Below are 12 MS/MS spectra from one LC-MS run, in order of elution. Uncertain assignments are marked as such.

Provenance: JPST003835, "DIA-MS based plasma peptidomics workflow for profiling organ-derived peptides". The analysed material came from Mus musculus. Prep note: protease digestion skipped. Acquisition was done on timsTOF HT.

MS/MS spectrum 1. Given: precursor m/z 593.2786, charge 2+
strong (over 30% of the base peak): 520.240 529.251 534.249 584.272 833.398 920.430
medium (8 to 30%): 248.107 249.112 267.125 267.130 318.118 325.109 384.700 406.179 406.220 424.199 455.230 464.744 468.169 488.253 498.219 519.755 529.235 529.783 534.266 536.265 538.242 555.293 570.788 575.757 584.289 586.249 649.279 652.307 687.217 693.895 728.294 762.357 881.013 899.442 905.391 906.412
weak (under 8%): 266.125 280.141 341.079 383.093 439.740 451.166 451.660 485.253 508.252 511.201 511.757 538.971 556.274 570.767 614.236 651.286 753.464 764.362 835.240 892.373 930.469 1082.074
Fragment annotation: {"b3": 266.125, "b5-H2O": 406.179, "b5": 424.199, "b9++": 455.230, "b10++": 519.755, "y9-H2O++": 520.240, "y9++": 529.251, "y4": 534.249, "precursor-H2O++": 584.272, "y5": 649.279, "b7": 652.307, "y6": 762.357, "y7": 833.398, "y8": 920.430}
Call: GAHSALDTREE
P(correct): 0.99
Other candidates: -
Protein match: Secretogranin-1 (Chgb, P16014)
Protein's organism: Mus musculus
Measured neutral mass: 1184.543 Da

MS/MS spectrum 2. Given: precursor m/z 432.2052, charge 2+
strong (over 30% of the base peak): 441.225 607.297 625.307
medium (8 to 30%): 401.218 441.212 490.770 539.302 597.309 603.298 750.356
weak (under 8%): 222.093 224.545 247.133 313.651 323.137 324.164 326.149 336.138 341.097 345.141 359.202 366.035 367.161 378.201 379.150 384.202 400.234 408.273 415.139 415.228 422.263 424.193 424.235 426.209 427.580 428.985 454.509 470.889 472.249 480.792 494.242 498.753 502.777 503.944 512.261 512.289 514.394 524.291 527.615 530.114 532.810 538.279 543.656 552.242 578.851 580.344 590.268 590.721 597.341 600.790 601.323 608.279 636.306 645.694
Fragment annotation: {"y7-NH3++": 367.161, "b3": 384.202, "b4-NH3": 424.193, "b4": 441.225, "b5": 538.279, "b6-H2O": 607.297, "b6-NH3": 608.279, "b6": 625.307, "y6": 636.306, "y7": 750.356}
Call: (ac)-ANRGPSYG
P(correct): 0.99
Other candidates: -
Measured neutral mass: 862.396 Da

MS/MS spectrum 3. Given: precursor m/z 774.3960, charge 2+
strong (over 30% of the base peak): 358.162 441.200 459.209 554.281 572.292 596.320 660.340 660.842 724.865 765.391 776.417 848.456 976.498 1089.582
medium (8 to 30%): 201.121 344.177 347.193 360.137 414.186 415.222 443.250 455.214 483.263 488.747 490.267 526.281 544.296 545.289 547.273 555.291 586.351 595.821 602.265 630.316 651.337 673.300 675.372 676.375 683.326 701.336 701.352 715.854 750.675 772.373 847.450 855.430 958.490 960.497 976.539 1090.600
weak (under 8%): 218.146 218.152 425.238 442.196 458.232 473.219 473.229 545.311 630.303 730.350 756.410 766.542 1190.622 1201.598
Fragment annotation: {"a2": 201.121, "y2": 218.152, "y3": 347.193, "b3": 358.162, "y8-H2O++": 415.222, "b4-H2O": 441.200, "b4": 459.209, "int. EETI": 473.229, "y9++": 488.747, "a5": 544.296, "y10++": 545.289, "y5": 547.273, "b5-H2O": 554.281, "b5": 572.292, "y11++": 595.821, "y12-H2O++": 651.337, "y12++": 660.340, "y12++ M+1": 660.842, "y6": 675.372, "b6-H2O": 683.326, "b6": 701.336, "y13-H2O++": 715.854, "y13++": 724.865, "precursor-H2O++": 765.391, "b7": 772.373, "y7": 776.417, "y8": 847.450, "y9-H2O": 958.490, "y9": 976.498, "y10": 1089.582, "y11": 1190.622, "b11": 1201.598}
Call: VEETIEATKAEEAK
P(correct): 0.99
Other candidates: -
Protein match: Neurofilament light polypeptide (Nefl, P08551)
Protein's organism: Mus musculus
Measured neutral mass: 1546.777 Da

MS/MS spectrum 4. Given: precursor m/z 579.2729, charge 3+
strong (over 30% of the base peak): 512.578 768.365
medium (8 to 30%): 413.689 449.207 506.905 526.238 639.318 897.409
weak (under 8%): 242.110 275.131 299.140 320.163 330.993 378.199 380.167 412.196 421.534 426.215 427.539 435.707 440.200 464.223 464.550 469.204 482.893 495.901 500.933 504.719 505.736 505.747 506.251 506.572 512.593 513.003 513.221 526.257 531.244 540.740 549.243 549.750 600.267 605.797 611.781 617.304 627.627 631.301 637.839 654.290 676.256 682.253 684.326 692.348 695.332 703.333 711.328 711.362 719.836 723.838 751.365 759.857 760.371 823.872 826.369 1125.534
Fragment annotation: {"y3": 275.131, "y7++": 320.163, "int. GGHQ": 380.167, "y4": 412.196, "y10-NH3++": 469.204, "b10-H2O++": 504.719, "y16+++": 512.578, "y6": 526.238, "b11-NH3++": 540.740, "b11++": 549.243, "b11++ M+1": 549.750, "b12++": 605.797, "y7": 639.318, "b14-NH3++": 654.290, "y14++": 684.326, "y15-NH3++": 711.328, "y15++": 719.836, "y16-NH3++": 759.857, "y16++": 768.365, "b17++": 823.872}
Call: AEPAERGAEDALGGHQGA
P(correct): 0.80
Other candidates: AEPAERGADEALGGHQGA 0.05
The order of two neighbouring residues is in doubt.
Measured neutral mass: 1734.797 Da

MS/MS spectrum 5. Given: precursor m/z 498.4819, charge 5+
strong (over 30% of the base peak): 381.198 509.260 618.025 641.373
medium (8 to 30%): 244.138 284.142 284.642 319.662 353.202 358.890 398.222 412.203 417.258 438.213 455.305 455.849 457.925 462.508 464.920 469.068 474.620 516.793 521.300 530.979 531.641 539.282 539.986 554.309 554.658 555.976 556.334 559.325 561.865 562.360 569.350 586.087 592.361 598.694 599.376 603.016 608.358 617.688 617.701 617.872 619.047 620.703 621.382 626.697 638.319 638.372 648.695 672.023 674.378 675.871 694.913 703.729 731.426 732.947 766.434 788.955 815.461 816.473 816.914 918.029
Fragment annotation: {"b2": 244.138, "b4++": 284.142, "b5++": 319.662, "a3": 353.202, "b3": 381.198, "b7++": 412.203, "y16+++": 598.694, "y17+++": 617.688, "b5": 638.319, "y18+++": 641.373}
Call: SRHWAGQGQRQGPGLRTRLLIT
P(correct): 0.90
Other candidates: -
Protein match: Protein SCO2 homolog, mitochondrial (Sco2, Q8VCL2)
Protein's organism: Mus musculus
Measured neutral mass: 2487.373 Da

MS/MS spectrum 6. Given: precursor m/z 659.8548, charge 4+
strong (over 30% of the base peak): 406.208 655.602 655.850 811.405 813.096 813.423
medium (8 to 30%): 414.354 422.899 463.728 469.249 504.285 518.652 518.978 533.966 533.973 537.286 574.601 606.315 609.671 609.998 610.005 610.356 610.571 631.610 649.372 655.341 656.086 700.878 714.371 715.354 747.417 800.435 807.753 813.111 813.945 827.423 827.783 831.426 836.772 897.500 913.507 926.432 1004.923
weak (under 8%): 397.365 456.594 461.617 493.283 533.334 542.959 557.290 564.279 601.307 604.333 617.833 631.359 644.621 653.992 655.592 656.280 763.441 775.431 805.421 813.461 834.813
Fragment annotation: {"y7++": 406.208, "y8++": 463.728, "b14+++": 504.285, "y14+++": 537.286, "precursor-H2O++++": 655.341, "precursor-H2O++++ M+1": 655.592, "precursor-NH3++++": 655.602, "precursor-NH3++++ M+1": 655.850, "b14-NH3++": 747.417, "y14++": 805.421, "y7": 811.405, "y22+++": 813.096, "y22+++ M+1": 813.423, "y23+++": 836.772, "b17++": 913.507, "y8": 926.432}
Call: KAPSGRMSVLKNLQSLDPSHRISD
P(correct): 0.90
Other candidates: -
Protein match: Cholecystokinin (Cck, P09240)
Protein's organism: Mus musculus
Measured neutral mass: 2635.390 Da

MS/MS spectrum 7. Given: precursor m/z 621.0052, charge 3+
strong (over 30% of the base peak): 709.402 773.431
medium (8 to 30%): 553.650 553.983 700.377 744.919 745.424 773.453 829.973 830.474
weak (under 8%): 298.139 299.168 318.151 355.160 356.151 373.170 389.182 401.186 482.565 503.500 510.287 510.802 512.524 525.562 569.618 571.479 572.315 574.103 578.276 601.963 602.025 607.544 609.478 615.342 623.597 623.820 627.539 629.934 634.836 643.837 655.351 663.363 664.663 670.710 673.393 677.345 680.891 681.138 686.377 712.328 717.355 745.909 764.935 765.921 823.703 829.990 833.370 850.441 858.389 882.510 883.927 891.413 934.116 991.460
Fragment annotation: {"b3-H2O": 298.139, "b4-H2O": 355.160, "b4": 373.170, "y8++": 510.287, "y15+++": 553.650, "y10-H2O++": 615.342, "y11++": 680.891, "y12++": 709.402, "y13++": 744.919, "y13++ M+1": 745.424, "y14++": 773.431, "y15++": 829.973, "y15++ M+1": 830.474, "y7": 882.510}
Call: DSLGAGIVEHLSRHELK
P(correct): 0.90
Other candidates: -
Protein match: Excitatory amino acid transporter 1 (Slc1a3, P56564)
Protein's organism: Mus musculus
Measured neutral mass: 1859.994 Da

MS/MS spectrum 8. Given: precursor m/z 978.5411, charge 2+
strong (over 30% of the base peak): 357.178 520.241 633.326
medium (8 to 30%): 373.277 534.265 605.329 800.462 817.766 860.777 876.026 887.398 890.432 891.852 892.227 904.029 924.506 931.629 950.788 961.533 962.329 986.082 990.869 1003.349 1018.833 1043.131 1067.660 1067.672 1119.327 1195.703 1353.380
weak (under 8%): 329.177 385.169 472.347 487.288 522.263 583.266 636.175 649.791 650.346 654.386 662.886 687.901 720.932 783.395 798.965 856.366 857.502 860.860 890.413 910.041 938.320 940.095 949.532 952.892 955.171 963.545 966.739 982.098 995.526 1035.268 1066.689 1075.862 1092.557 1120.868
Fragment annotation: {"a3": 329.177, "b3": 357.178, "y3": 373.277, "y4": 472.347, "b4": 520.241, "a5": 605.329, "b5": 633.326, "b14-H2O++": 783.395, "y14++": 800.462, "b7": 890.432, "y11": 1195.703}
Call: (ac)-SNIYIQEPPTNGKVLLK
P(correct): 0.90
Other candidates: -
Protein match: Spliceosome-associated protein CWC27 homolog (Cwc27, Q3TKY6)
Protein's organism: Mus musculus
Measured neutral mass: 1955.068 Da

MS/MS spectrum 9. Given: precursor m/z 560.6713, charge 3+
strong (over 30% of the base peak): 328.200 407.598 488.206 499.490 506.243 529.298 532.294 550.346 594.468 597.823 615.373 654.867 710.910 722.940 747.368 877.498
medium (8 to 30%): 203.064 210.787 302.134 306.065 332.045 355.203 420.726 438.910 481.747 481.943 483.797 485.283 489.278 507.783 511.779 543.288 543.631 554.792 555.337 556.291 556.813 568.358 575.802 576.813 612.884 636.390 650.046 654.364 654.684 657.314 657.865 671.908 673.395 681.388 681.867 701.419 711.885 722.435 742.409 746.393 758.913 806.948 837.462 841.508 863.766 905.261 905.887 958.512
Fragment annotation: {"b10-NH3++": 532.294, "b11++": 597.823, "y11++": 615.373, "b12++": 654.364, "y12++": 671.908, "b13++": 710.910, "y13++": 722.435}
Call: HVTLPRFGATNIILK
P(correct): 0.90
Other candidates: -
Protein match: Acyl-CoA:lysophosphatidylglycerol acyltransferase 1 (Lpgat1, Q91YX5)
Protein's organism: Mus musculus
Measured neutral mass: 1678.992 Da

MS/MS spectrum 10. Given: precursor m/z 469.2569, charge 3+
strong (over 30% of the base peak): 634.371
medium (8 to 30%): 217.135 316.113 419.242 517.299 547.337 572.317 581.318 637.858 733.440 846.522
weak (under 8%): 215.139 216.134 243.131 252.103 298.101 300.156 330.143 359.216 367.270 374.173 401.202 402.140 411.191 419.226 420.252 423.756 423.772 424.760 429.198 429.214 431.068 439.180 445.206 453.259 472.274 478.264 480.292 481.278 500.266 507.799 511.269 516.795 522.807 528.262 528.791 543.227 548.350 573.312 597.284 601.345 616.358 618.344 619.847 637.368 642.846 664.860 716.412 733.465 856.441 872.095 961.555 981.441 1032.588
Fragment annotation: {"int. LE-CO": 215.139, "int. SK": 216.134, "a2": 217.135, "int. LE": 243.131, "int. EAD-H2O": 298.101, "int. ADL": 300.156, "int. EAD": 316.113, "b3": 374.173, "y3": 419.242, "int. LEAD": 429.198, "b4": 445.206, "y8-H2O++": 472.274, "y8++": 481.278, "y9-H2O++": 507.799, "y9++": 516.795, "y4": 547.337, "y10-H2O++": 572.317, "y10++": 581.318, "y5-H2O": 616.358, "y5": 634.371, "y11++": 637.858, "y6-NH3": 716.412, "y6": 733.440, "y7": 846.522, "y8": 961.555, "y9": 1032.588}
Call: MLEADLVSKMLR
P(correct): 0.99
Other candidates: -
Protein match: Tudor domain-containing protein 7 (Tdrd7, Q8K1H1)
Protein's organism: Mus musculus
Measured neutral mass: 1404.749 Da

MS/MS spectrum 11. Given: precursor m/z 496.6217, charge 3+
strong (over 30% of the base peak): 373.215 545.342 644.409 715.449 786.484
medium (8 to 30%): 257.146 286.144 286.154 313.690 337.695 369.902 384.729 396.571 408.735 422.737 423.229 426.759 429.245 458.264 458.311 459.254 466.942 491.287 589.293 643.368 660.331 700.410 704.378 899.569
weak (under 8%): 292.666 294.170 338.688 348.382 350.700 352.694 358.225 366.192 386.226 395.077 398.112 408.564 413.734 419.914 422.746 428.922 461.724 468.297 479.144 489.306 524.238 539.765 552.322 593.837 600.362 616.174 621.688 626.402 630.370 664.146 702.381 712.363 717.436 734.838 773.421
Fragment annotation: {"b4-H2O++": 286.144, "y7++": 358.225, "b7++": 422.737, "y4": 458.311, "y5": 545.342, "b4": 589.293, "b10++": 593.837, "y6-H2O": 626.402, "b11++": 643.368, "y6": 644.409, "b5": 702.381, "y7": 715.449, "b6": 773.421, "y8": 786.484, "y9": 899.569}
Call: (ac)-MRKMLAAVSRVLA
P(correct): 0.99
Other candidates: -
Protein match: Pyruvate dehydrogenase E1 component subunit alpha, somatic form, mitochondrial (Pdha1, P35486)
Protein's organism: Mus musculus
Measured neutral mass: 1486.843 Da

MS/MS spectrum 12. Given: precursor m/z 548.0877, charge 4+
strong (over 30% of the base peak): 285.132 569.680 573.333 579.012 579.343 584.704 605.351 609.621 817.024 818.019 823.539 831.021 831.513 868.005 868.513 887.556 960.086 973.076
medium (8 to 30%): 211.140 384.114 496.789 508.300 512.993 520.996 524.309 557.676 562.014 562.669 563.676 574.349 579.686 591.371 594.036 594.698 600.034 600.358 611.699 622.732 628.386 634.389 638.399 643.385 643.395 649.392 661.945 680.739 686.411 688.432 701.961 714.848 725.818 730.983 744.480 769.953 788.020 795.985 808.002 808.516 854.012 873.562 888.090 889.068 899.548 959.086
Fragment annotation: {"b2": 285.132, "b15+++": 579.012, "b15+++ M+1": 579.343, "b13++": 769.953, "b15++": 868.005, "b15++ M+1": 868.513, "b17++": 973.076}
Call: FHTAPVRSLFLLRPVPILL
P(correct): 0.50
Other candidates: LSLTGISLAGALGVKFVGLFII 0.05
Another sequence also explains some of the peaks.
Measured neutral mass: 2188.322 Da